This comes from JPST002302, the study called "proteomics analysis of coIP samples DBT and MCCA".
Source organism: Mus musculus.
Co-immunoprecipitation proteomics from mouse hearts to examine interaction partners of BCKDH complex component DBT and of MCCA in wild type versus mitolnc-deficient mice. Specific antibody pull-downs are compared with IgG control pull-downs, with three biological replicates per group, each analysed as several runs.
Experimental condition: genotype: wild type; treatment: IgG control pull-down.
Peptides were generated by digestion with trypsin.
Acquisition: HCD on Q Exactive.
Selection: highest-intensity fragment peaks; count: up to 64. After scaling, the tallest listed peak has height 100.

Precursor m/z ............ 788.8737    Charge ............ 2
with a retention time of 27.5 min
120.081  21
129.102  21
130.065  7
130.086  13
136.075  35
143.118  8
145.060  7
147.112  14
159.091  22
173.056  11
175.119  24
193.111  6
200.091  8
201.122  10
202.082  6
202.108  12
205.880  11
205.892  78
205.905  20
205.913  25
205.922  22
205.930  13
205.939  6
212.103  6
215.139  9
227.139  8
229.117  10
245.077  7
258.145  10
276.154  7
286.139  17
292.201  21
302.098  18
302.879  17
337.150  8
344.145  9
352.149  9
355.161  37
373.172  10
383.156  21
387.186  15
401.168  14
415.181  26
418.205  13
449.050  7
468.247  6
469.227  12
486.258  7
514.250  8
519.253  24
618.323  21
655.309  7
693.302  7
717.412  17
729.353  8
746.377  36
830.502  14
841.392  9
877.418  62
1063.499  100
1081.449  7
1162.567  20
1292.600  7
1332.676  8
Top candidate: LGDEVWMQVTGGER
Reliability: very strong
Modified residues: none
Calculated mass: 1575.7351 Da
Mass error: -1.5 ppm
Matched intensity: 43%
Cleavages seen: 9 of 13
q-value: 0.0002
Measured neutral mass: 1575.733 Da
Order taken from the database: L1-D3, G11-E13
Labelled peaks:
143.118  a2
159.091  imm(W)
175.119  y1
258.145  a3
286.139  b3
302.098  int(GDE)
344.145  int(DEV)
387.186  a4
401.168  int(GDEV)
415.181  b4
418.205  y4
486.258  a5
514.250  b5
519.253  y5
618.323  y6
729.353  y7-NH3
746.377  y7
877.418  y8
1063.499  y9
1162.567  y10